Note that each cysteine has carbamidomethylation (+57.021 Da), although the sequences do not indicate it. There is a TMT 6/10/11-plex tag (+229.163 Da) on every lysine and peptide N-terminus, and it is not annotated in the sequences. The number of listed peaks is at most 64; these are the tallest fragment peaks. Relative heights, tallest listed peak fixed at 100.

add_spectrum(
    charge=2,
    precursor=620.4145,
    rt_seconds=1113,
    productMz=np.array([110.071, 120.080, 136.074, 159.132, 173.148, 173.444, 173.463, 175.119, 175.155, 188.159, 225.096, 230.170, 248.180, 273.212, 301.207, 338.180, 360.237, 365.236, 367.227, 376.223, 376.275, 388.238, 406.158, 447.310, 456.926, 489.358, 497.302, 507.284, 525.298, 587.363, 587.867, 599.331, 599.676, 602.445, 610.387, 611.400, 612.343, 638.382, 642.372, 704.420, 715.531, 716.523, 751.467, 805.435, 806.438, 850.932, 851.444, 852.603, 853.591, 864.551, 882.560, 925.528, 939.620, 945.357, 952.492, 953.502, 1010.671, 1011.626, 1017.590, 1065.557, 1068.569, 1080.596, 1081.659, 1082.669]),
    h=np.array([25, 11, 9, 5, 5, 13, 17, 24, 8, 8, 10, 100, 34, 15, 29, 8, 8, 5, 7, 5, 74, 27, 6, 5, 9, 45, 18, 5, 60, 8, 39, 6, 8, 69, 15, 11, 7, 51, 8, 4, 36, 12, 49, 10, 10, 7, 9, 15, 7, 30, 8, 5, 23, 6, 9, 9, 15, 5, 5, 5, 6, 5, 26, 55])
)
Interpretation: ASHILIK, 99%
Modified residues: only the fixed ones; Monoisotopic mass: 1238.8116 Da; Share of listed intensity explained: 58%; Backbone bonds with an ion: 6 of 6; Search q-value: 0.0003; From protein: Peptidyl-prolyl cis-trans isomerase Pin1 (PIN1, Q9SL42); Protein positions: 9-15; Species: Arabidopsis thaliana; Precursor neutral mass: 1238.814 Da; Order not fixed by the main ion series: none
Fragment annotation:
230.170 cleaved tag
376.275 y1
602.445 y3
525.298 b3
638.382 b4
751.467 b5
489.358 y2
715.531 y4
864.551 b6
301.207 b1
388.238 b2
110.071 imm(H)
939.620 y6
497.302 a3
273.212 a1
610.387 a4
225.096 internal SH
338.180 internal SHI
367.227 b5-H2O^2
507.284 b3-H2O

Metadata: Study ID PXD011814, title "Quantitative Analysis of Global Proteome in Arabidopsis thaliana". This sample is of Arabidopsis thaliana origin. Quantitative proteomics of Arabidopsis thaliana seedlings comparing the gr1 mutant with wild type. Samples were TMT 6-plex labelled, pooled and fractionated by high pH reverse-phase HPLC, so each run is one fraction of the mixed sample. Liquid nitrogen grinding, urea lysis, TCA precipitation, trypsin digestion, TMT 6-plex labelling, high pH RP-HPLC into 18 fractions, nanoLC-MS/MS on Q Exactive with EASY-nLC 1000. Sample details: material: seedling. Enzyme: trypsin. Spectra were acquired by HCD fragmentation; the instrument was Q Exactive.